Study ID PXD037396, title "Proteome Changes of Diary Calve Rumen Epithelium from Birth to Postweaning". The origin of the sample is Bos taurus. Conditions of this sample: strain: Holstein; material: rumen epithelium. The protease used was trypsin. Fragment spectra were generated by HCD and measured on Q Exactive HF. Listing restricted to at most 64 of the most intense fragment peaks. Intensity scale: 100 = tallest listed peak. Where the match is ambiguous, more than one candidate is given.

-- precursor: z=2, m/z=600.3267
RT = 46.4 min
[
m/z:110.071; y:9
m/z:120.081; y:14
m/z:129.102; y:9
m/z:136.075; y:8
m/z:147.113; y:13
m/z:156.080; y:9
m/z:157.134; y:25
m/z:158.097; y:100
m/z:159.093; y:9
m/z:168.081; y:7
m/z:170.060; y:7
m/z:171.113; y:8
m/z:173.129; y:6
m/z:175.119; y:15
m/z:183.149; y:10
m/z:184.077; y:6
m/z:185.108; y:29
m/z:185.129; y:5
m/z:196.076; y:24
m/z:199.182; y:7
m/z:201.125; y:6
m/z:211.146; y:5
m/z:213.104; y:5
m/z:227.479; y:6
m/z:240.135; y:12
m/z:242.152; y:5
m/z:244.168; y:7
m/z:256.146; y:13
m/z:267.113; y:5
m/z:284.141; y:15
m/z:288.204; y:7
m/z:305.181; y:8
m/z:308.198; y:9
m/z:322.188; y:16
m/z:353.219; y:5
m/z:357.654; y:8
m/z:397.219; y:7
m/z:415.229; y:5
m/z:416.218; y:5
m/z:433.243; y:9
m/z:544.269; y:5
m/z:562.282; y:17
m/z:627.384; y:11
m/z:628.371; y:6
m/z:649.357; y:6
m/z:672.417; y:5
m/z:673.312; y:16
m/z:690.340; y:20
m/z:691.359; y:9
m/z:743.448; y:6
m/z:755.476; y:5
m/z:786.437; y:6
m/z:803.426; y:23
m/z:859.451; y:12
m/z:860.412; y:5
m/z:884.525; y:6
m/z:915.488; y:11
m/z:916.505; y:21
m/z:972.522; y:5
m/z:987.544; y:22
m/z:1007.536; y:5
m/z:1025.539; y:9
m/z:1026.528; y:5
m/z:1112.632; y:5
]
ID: [+26.0157]-WALLQEQGTK (confidence 0.75)
Precursor neutral mass: 1198.639 Da
Labelled peaks: 147.113 -> y1+ | 305.181 -> y3+ | 433.243 -> y4+ | 562.282 -> y5+ | 690.340 -> y6+ | 803.426 -> y7+ | 916.505 -> y8+ | 987.544 -> y9+ | 213.104 -> b1+ | 284.141 -> b2+ | 397.219 -> b3+ | 129.102 -> y1-H2O+ | 415.229 -> y4-H2O+ | 416.218 -> y4-NH3+ | 544.269 -> y5-H2O+ | 673.312 -> y6-NH3+ | 185.108 -> a1+ | 256.146 -> a2+ | 159.093 -> imm W